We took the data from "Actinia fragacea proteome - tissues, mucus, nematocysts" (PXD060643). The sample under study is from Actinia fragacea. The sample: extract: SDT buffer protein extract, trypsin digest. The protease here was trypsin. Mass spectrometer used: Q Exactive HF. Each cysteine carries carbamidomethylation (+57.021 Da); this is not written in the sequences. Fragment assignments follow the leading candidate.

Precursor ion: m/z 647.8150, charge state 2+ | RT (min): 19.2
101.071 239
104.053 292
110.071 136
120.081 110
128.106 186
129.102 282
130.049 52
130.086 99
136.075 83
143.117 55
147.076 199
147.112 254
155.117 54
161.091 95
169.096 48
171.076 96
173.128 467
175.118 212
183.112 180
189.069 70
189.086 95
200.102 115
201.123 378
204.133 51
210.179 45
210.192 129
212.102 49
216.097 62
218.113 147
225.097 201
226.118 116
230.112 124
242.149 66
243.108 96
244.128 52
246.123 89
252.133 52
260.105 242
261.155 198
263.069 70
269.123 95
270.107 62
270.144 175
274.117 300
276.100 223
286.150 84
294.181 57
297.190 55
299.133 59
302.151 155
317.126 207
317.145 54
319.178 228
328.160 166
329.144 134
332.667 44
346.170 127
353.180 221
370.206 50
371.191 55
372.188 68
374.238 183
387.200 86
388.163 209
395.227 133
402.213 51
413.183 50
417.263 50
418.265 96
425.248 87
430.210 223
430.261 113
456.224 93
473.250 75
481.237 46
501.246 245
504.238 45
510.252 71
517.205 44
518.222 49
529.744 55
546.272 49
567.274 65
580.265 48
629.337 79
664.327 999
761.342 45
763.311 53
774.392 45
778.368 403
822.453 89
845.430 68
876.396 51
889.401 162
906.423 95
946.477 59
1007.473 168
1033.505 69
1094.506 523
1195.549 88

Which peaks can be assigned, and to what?
101.071 = immonium Q, 120.081 = immonium F, 129.102 = y_1-18, 130.086 = y_1-17, 147.112 = y_1, 173.128 = a_2, 183.112 = b_2-18, 201.123 = b_2, 269.123 = internal NPG, 270.107 = internal PGD, 270.144 = b_3-18, 294.181 = y_2, 299.133 = internal STQ-18, 317.145 = internal STQ, 332.667 = y_6^2+, 371.191 = b_4-18, 395.227 = y_3, 504.238 = y_9^2+, 510.252 = y_4, 518.222 = internal PGDTF, 567.274 = y_5, 664.327 = y_6, 761.342 = y_7-17, 778.368 = y_7, 889.401 = y_8-17, 906.423 = y_8, 1007.473 = y_9, 1094.506 = y_10, 1195.549 = y_11

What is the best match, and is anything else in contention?
VTSTQNPGDTFK [0.99]

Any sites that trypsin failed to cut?
Missed sites: 0.

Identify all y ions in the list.
y1, y2, y3, y4, y5, y6, y7, y8, y9, y10 and y11.

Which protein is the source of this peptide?
Sushi, von Willebrand factor type A, EGF and pentraxin domain-containing protein 1-like (LOC116291852, A0A6P8HQJ9, Actinia tenebrosa), residues 773 to 784.

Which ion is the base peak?
m/z 664.327, ion y_6, the last 6 residues (PGDTFK), charge 1+.